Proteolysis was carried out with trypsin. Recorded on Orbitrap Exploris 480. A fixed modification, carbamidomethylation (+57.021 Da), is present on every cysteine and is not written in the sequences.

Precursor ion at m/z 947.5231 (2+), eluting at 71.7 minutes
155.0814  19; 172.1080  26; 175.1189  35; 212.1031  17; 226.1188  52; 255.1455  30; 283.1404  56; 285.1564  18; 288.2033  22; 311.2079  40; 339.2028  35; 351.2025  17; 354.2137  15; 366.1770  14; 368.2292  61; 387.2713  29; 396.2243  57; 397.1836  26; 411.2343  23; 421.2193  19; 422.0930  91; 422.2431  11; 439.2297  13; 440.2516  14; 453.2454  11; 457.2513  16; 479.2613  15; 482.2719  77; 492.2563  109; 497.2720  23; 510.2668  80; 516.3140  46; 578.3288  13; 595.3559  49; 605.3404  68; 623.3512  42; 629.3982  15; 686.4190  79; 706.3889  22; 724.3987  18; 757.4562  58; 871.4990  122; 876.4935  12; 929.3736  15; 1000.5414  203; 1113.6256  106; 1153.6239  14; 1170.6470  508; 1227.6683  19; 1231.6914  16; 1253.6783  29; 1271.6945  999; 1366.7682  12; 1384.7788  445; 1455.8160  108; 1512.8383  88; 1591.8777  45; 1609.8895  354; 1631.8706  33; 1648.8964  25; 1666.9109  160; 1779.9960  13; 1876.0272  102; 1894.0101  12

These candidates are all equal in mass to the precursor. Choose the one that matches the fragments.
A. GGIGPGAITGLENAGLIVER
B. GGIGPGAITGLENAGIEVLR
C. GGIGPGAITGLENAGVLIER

It is B, GGIGPGAITGLENAGIEVLR.

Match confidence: 99%
Matched peaks:
- 155.0814: int GP
- 175.1189: y1
- 212.1031: int GPG
- 226.1188: int PGA
- 283.1404: int GPGA
- 285.1564: b4
- 288.2033: y2
- 339.2028: int PGAI
- 387.2713: y3
- 411.2343: a6
- 421.2193: b6-H2O
- 439.2297: b6
- 440.2516: int PGAIT
- 482.2719: a7
- 492.2563: b7-H2O
- 497.2720: int PGAITG
- 510.2668: b7
- 516.3140: y4
- 595.3559: a8
- 605.3404: b8-H2O
- 623.3512: b8
- 629.3982: y5
- 686.4190: y6
- 706.3889: b9-H2O
- 724.3987: b9
- 757.4562: y7
- 871.4990: y8
- 876.4935: b11-H2O
- 1000.5414: y9
- 1113.6256: y10
- 1153.6239: y11-NH3
- 1170.6470: y11
- 1253.6783: y12-H2O
- 1271.6945: y12
- 1366.7682: y13-H2O
- 1384.7788: y13
- 1455.8160: y14
- 1512.8383: y15
- 1591.8777: y16-H2O
- 1609.8895: y16
- 1648.8964: y17-H2O
- 1666.9109: y17
- 1779.9960: y18